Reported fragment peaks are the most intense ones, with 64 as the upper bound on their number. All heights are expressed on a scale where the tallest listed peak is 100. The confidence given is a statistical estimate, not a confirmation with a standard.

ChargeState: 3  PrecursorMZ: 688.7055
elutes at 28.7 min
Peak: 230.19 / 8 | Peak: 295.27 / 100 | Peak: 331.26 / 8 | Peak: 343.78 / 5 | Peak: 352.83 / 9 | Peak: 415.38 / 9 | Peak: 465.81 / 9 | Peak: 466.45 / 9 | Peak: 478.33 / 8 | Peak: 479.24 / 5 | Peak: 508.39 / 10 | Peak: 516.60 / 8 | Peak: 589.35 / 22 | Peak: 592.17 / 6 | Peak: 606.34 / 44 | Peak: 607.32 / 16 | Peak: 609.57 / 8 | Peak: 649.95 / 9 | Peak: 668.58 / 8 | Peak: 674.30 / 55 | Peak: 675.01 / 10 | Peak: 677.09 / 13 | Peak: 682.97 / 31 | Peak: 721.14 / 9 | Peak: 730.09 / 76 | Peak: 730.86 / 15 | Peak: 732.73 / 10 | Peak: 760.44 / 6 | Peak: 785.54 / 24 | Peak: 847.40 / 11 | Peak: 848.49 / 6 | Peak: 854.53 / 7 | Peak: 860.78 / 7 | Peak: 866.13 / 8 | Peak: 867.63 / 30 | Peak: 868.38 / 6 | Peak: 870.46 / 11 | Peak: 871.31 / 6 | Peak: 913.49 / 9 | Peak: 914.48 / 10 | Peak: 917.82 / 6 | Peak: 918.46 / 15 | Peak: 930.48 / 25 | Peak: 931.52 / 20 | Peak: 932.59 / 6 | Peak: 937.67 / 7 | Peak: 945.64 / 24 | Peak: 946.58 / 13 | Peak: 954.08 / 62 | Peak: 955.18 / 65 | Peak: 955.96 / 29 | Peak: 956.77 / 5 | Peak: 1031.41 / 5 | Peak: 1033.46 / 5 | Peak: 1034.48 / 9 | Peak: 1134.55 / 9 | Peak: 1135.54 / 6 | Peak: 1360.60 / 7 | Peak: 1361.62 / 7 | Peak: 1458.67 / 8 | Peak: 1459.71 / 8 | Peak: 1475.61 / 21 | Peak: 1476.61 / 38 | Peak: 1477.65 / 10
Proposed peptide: (tmt)-TFQPGSWTPEDGK(tmt)R
Chance of being right: 0.99
Modifications: a TMT 6/10/11-plex tag on the N-terminus and a TMT 6/10/11-plex tag on K13
Formula: C87[13C]8H144N22[15N]2O27
Error: +5.1 ppm
Intensity explained: 49%
Cleavages seen: 10 of 13
Protein's organism: Mus musculus
Stretches of unproven order: P4-G5, P9-E10, G12-K13
Fragment ions: 295.27 (y3(2+)); 331.26 (b1); 352.83 (y4(2+)); 465.81 (y6(2+)); 478.33 (b2); 508.39 (b7-18(2+)); 589.35 (y3); 606.34 (b3); 607.32 (b3+i); 609.57 (y8(2+)); 682.97 (precursor-18(3+)); 730.09 (y11(2+)); 760.44 (b5); 847.40 (b6); 848.49 (b6+i); 867.63 (y13(2+)); 913.49 (y6-17); 930.48 (y6); 945.64 (b13(2+)); 1031.41 (y7); 1033.46 (b7); 1134.55 (b8); 1135.54 (b8+i); 1360.60 (b10); 1458.67 (y11); 1459.71 (y11+i); 1475.61 (b11)

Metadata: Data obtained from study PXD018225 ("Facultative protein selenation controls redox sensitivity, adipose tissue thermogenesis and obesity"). Material from Mus musculus was analysed. Digestion: trypsin. How were the spectra acquired? On LTQ Orbitrap Velos, using CID. Fragment m/z values are accurate only to about 0.5.